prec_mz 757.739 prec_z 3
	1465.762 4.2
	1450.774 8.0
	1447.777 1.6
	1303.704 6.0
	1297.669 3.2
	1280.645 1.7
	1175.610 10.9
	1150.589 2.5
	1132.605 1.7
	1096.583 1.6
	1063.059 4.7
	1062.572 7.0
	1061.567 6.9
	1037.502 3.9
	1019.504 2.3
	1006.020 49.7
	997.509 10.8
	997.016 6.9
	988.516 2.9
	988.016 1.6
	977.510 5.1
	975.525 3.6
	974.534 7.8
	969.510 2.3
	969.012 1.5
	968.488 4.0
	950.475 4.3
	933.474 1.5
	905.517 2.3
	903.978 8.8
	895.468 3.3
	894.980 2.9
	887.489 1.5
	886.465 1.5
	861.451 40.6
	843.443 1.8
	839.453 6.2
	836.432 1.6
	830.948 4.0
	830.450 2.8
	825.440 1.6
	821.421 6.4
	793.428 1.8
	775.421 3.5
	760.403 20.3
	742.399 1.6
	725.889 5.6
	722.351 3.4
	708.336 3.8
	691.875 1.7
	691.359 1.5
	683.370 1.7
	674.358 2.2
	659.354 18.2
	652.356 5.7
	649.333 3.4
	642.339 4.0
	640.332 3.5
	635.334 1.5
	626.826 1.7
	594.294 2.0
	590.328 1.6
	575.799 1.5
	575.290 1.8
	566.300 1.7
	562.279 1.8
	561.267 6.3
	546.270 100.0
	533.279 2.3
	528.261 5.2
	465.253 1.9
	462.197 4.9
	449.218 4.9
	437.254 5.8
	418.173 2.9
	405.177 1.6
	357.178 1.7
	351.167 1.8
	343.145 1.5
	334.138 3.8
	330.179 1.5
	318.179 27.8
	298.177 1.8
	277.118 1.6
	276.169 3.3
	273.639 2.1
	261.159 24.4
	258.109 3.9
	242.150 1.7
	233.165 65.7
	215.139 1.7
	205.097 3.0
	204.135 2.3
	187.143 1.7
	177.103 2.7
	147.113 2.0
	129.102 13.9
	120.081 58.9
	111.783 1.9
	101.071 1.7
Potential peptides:
1) FLGFEQVFKNSLTTLPMGGGK - 90%
Mods: none | Bond coverage: 20 of 20 | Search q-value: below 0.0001 | Protein's organism: Akkermansia muciniphila | Precursor neutral mass: 2270.195 Da | Order not fixed by the main ion series: none
Fragment assignments: 101.071 is imm. Q, 120.081 is imm. F, 129.102 is y1-H2O+, 147.113 is y1+, 177.103 is int GF-CO, 187.143 is int LT-CO, 204.135 is y2+, 205.097 is int GF, 215.139 is int LT, 233.165 is a2+, 258.109 is int EQ, 261.159 is b2+, 273.639 is y6++, 276.169 is int FK, 277.118 is int FE, 318.179 is b3+, 330.179 is y7++, 334.138 is int GFE, 343.145 is int PMGG, 357.178 is int EQV, 405.177 is int FEQ, 437.254 is a4+, 449.218 is y5+, 462.197 is int GFEQ, 465.253 is b4+, 546.270 is y6+, 566.300 is a5+, 594.294 is b5+, 640.332 is b11-H2O++, 649.333 is b11++, 652.356 is y13++, 659.354 is y7+, 722.351 is b6+, 725.889 is y14++, 742.399 is y8-H2O+, 760.403 is y8+, 775.421 is y15++, 793.428 is a7+, 821.421 is b7+, 830.450 is y16-H2O++, 830.948 is y16-NH3++, 839.453 is y16++, 843.443 is y9-H2O+, 861.451 is y9+, 895.468 is y17-NH3++, 903.978 is y17++, 950.475 is b8-H2O+, 968.488 is b8+, 974.534 is y10+, 977.510 is b17++, 997.016 is b18-H2O++, 997.509 is b18-NH3++, 1006.020 is b18++, 1061.567 is y11+, 1062.572 is y20++, 1096.583 is b9+, 1175.610 is y12+, 1297.669 is b11+, 1303.704 is y13+, 1450.774 is y14+

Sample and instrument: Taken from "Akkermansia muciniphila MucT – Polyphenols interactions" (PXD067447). The specimen is from Akkermansia muciniphila ATCC BAA-835. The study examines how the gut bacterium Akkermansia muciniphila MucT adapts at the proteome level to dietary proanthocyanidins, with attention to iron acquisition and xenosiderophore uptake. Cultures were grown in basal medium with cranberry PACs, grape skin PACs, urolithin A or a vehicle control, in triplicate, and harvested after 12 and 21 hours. Experimental condition: strain: MucT (ATCC BAA-835); material: cells; medium: basal medium; treatment: vehicle control; time: 12 h. The protease here was trypsin. Instrument = Orbitrap Exploris 480; fragmentation = HCD.